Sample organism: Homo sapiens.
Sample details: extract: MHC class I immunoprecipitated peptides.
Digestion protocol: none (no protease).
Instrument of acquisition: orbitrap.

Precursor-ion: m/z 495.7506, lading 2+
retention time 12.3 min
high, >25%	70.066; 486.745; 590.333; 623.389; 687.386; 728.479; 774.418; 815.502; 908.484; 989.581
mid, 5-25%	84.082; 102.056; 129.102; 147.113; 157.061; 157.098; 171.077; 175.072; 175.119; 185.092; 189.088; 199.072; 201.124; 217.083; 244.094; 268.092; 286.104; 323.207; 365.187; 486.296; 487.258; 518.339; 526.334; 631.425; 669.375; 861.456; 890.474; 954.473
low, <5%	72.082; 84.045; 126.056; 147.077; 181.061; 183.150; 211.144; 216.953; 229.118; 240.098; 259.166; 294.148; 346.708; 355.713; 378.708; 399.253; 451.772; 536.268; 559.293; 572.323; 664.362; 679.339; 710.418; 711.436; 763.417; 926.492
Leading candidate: ESSPPKAM(ox)K
Match confidence: 0.99
PTMs: oxidation on M8; Chemical formula: C41H71N11O15S; Calculated mass: 989.4852 Da; Error: +1.5 ppm; Explained intensity: 50%; Backbone bonds with an ion: 7 of 8; Protein: LIM domain and actin-binding protein 1 (LIMA1, Q9UHB6); Position in protein: 372-380; Protein's organism: Homo sapiens; Neutral mass: 989.487 Da
Ion assignments:
70.066  imm P
84.045  imm E-H2O
84.082  imm K-NH3
102.056  a1
129.102  y1-H2O
147.113  y1
189.088  a2
199.072  b2-H2O
217.083  b2
286.104  b3-H2O
294.148  y2
323.207  int PPK
365.187  y3
378.708  y7-H2O²⁺
486.745  precursor-H2O²⁺
526.334  y5-CH4SO
590.333  y5
623.389  y6-CH4SO
679.339  b7-H2O
687.386  y6
710.418  y7-CH4SO
774.418  y7
861.456  y8